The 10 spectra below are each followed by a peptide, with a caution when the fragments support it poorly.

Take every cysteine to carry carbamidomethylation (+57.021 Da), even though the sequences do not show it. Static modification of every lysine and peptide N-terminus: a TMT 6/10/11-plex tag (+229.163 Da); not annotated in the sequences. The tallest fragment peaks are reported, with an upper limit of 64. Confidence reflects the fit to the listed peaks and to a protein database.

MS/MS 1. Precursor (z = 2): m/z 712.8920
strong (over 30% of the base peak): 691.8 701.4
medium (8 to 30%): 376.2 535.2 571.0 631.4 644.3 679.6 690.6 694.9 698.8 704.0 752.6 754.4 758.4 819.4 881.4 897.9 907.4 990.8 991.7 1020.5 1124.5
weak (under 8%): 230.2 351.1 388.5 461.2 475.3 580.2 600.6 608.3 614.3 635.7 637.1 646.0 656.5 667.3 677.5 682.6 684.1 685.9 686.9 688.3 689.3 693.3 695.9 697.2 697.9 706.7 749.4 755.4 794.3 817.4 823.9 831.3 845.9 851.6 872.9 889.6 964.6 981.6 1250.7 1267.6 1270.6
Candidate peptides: {"ACFVSLITER": 0.99}
Modified residues: only the fixed ones
Protein's organism: Saccharomyces cerevisiae
Fragment ions:
631.4  y5+
817.4  y7+
964.6  y8+
1124.5  y9+
461.2  b2+
608.3  b3+
794.3  b5+
907.4  b6+
1020.5  b7+
1250.7  b9+
614.3  y5-NH3+
701.4  y6-NH3+
689.3  b4-H2O+
580.2  a3+
704.0  p-H2O++

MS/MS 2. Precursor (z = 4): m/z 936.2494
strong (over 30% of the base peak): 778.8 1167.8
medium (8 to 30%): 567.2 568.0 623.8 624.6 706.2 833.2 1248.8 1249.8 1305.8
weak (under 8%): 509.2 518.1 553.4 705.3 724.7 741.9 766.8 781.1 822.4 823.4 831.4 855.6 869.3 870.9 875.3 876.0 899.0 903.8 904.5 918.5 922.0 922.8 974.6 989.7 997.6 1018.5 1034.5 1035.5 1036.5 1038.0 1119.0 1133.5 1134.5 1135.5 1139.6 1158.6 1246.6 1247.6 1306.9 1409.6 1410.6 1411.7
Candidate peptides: no confident match

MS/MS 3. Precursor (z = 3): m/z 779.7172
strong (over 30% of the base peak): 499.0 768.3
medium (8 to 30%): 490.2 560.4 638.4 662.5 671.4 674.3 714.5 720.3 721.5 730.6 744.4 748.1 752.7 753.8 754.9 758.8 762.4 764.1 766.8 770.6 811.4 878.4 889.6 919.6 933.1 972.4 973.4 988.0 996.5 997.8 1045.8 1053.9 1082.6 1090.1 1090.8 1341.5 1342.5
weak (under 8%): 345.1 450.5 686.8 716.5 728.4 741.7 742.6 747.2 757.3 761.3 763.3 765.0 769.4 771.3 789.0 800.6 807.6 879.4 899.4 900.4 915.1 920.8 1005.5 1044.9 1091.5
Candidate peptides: {"ETFLSASDM[+15.9949]NPPQNSQLGR": 0.99}
Modified residues: oxidation on M9
Protein's organism: Saccharomyces cerevisiae
Fragment ions:
345.1  y3+
560.4  y5+
674.3  y6+
899.4  y8+
996.5  y9+
499.0  y9++
686.8  y12++
730.6  y13++
720.3  b4+
878.4  b6+
1341.5  b10+
671.4  b10++
768.3  b12++
889.6  b14++
933.1  b15++
1053.9  b17++
662.5  b10-H2O++
988.0  b16-H2O++
879.4  b6+ 13C

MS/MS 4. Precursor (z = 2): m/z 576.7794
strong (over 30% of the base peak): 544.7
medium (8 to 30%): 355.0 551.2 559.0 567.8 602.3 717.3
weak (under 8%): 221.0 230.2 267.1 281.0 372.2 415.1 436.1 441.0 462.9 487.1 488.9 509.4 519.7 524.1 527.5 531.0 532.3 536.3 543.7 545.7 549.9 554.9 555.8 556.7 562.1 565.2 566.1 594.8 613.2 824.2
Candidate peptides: {"VSADDM[+15.9949]NR": 0.98}
Modified residues: oxidation on M6
Protein's organism: Saccharomyces cerevisiae
Fragment ions:
436.1  y3+
551.2  y4+
824.2  y7+
487.1  b3+
602.3  b4+
717.3  b5+
267.1  y4-H2O++
567.8  p-H2O++

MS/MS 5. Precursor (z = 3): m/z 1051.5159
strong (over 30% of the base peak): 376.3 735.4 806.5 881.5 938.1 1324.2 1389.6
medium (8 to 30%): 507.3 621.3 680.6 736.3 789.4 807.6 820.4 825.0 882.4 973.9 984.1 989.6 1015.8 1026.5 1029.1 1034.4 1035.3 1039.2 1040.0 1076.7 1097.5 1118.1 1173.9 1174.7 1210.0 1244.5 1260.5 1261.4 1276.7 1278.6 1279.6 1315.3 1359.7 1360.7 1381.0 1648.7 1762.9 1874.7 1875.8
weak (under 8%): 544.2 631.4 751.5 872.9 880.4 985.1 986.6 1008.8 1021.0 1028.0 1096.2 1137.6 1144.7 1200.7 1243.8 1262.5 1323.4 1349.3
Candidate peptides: {"AFDGSLYNYVCELIDEDLANNMK": 0.99}
Modified residues: only the fixed ones
Protein's organism: Saccharomyces cerevisiae
Fragment ions:
376.3  y1+
507.3  y2+
621.3  y3+
735.4  y4+
806.5  y5+
1278.6  y9+
820.4  b6+
1097.5  b8+
1260.5  b9+
1359.7  b10+
1648.7  b12+
825.0  b12++
881.5  b13++
938.1  b14++
1173.9  b18++
1210.0  b19++
1389.6  b22++
789.4  y5-NH3+
1076.7  y16-H2O++
751.5  b11-H2O++
986.6  b15-H2O++
1200.7  b19-H2O++
736.3  y4+ 13C
807.6  y5+ 13C
1279.6  y9+ 13C
1360.7  b10+ 13C

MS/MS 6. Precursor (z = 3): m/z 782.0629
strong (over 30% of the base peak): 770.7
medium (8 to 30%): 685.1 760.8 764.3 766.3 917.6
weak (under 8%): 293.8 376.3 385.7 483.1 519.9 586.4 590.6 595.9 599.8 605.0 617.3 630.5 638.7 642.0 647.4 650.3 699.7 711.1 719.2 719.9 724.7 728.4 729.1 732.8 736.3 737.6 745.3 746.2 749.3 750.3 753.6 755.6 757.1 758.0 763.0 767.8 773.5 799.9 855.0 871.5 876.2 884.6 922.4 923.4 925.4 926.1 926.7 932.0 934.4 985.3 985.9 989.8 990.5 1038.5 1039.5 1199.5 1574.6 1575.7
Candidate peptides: unassigned

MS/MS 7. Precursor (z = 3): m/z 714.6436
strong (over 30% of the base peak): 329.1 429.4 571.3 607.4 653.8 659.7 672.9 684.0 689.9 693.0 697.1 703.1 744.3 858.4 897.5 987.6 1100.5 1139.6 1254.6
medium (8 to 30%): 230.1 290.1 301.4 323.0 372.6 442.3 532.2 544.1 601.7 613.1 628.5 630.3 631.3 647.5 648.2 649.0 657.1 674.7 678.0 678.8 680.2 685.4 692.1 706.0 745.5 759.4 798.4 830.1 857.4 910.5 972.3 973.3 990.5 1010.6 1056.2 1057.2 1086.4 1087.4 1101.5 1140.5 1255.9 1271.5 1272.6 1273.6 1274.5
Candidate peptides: unidentified

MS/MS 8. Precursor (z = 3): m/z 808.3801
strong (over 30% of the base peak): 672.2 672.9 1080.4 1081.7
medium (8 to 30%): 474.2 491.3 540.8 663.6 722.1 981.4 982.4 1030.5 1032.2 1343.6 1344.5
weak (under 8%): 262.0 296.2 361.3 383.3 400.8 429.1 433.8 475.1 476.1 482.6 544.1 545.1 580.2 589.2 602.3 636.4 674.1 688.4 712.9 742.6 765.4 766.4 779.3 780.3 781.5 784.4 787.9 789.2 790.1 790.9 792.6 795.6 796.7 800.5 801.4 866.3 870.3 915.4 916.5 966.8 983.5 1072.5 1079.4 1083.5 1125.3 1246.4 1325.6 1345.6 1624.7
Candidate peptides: {"M[+15.9949]VCETDVPSEDDPTQLVSR": 0.99}
Modified residues: oxidation on M1
Protein's organism: Saccharomyces cerevisiae
Fragment ions:
262.0  y2+
361.3  y3+
474.2  y4+
602.3  y5+
800.5  y7+
400.8  y7++
915.4  y8+
1030.5  y9+
1343.6  y12+
672.2  y12++
722.1  y13++
476.1  b2+
636.4  b3+
765.4  b4+
866.3  b5+
981.4  b6+
491.3  b6++
1080.4  b7+
540.8  b7++
1032.2  b16++
1081.7  b17++
1325.6  y12-H2O+
688.4  b10-H2O++
1072.5  b17-H2O++
663.6  y12-H2O++ or y12-NH3++
475.1  y4+ 13C
766.4  b4+ 13C
801.4  y7+ 13C
916.5  y8+ 13C
982.4  b6+ 13C
1344.5  y12+ 13C

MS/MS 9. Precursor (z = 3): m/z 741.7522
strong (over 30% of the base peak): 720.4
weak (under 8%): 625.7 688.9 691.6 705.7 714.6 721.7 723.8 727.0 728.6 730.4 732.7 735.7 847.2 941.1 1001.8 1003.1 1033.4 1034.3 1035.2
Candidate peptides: unassigned

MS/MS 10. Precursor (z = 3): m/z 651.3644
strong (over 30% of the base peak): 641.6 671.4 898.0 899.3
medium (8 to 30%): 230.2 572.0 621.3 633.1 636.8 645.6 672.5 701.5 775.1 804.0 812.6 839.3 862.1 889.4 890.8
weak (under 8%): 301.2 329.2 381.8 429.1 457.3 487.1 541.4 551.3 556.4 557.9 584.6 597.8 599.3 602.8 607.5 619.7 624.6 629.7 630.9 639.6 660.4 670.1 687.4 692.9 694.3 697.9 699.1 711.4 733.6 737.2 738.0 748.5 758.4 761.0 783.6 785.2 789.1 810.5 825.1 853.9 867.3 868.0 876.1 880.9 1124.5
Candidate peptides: {"VQVDNKVCFQTR": 0.99}
Modified residues: only the fixed ones
Protein's organism: Saccharomyces cerevisiae
Fragment ions:
551.3  y4+
711.4  y5+
810.5  y6+
584.6  y7++
641.6  y8++
699.1  y9++
748.5  y10++
812.6  y11++
329.2  b1+
457.3  b2+
556.4  b3+
671.4  b4+
572.0  b6++
621.3  b7++
701.5  b8++
775.1  b9++
839.3  b10++
889.4  b11++
301.2  a1+
645.6  p-H2O+++
672.5  b4+ 13C

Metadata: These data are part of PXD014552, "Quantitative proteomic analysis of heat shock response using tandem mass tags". The sample comes from Saccharomyces cerevisiae. Yeast proteome changes during the heat shock response were quantified with TMT 2-plex labelling to assess the precision of peptide-level quantitation using multinotch MS3. Each labelled mix combines two conditions, was fractionated by basic-pH reversed-phase chromatography, and was analysed as a series of fractions; three such experiments were run. Fragment masses are of low resolution, good to about 0.5 m/z.